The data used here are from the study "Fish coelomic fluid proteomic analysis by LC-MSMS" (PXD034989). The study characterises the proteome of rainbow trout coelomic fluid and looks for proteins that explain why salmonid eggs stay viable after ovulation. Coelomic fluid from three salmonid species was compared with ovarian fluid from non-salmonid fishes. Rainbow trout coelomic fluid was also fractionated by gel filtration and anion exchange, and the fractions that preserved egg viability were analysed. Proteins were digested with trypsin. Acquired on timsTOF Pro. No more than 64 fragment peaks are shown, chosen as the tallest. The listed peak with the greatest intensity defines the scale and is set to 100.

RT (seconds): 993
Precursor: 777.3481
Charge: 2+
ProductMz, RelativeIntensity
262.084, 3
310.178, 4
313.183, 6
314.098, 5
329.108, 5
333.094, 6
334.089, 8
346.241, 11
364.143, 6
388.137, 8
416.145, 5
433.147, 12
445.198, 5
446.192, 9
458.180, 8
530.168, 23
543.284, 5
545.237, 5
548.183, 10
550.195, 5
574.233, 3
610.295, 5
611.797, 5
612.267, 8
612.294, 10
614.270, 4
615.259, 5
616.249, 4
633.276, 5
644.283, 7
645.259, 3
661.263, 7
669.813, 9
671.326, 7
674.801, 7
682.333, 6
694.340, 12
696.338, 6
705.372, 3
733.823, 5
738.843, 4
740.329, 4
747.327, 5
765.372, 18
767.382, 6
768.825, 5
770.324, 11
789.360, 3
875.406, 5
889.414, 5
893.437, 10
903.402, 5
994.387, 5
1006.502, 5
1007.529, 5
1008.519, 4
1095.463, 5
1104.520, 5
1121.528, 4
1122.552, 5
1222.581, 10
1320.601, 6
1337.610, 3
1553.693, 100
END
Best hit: SEDTDIQAC[Carbamidomethyl]GMAKK
Estimated confidence: 0.99
Elemental formula: C61H104N18O25S2; Theoretical neutral mass: 1552.6861 Da; Error: -2.9 ppm; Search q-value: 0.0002; Neutral mass: 1552.682 Da; Stretches of unproven order: C9-M11, A12-K14
Ions assigned:
  1553.693 parent
  530.168 b5-H2O
  765.372 y7
  433.147 b4
  694.340 y6
  346.241 y3
  1222.581 y11
  893.437 y8
  548.183 b5
  661.263 b6
  313.183 int. IQA
  1320.601 y12-NH3
  768.825 parent-NH3++
  1006.502 y9
  314.098 b3-H2O
  733.823 y13++
  1104.520 y10-NH3
  611.797 y11++
  1121.528 y10
  1337.610 y12